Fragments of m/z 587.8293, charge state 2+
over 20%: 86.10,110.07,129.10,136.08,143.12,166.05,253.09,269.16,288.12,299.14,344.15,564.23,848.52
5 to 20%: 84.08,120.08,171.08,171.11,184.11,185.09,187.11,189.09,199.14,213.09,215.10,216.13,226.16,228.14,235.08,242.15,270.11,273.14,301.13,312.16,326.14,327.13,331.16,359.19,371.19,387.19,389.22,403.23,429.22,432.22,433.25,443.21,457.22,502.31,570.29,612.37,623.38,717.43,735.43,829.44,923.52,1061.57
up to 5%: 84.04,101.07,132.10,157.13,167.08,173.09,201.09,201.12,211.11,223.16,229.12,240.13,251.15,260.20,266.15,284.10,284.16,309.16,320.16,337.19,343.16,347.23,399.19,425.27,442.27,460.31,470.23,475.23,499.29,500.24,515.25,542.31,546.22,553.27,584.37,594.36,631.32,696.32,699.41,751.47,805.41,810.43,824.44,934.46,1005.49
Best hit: YYPKYLSKI 0.99
Chemical formula: C59H87N11O14
Precursor error: +0.6 ppm
Backbone bonds with an ion: 7 of 8
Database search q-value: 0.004
Protein's organism: Homo sapiens
Observed mass: 1173.644 Da
Residues whose order the peaks leave open: none
Fragment annotation: imm(Y) 136.08 | a2 299.14 | y7 848.52 | imm(L/I) 86.10 | imm(K-NH3) 84.08 | internal PKYLSK 717.43 | y5 623.38 | internal YPK 389.22 | b2 327.13 | y2 260.20 | y4 460.31 | y1 132.10 | y3 347.23 | y6 751.47
Likely co-fragmented peptide: GLAEKIPDVSM(ox), 2+, precursor 588.30. Ions: y1 166.05 | b2 171.11 | b3 242.15 | y2 253.09 | b4 371.19 | b5 499.29 | y5 564.23 | b6 612.37 | y7 805.41 | b9 923.52 | y8 934.46 | y9 1005.49

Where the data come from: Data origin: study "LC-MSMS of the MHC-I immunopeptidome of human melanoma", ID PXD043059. Species of origin: Homo sapiens. Recorded for this sample: extract: MHC class I immunoprecipitated peptides. Undigested sample; no protease applied. Run on orbitrap.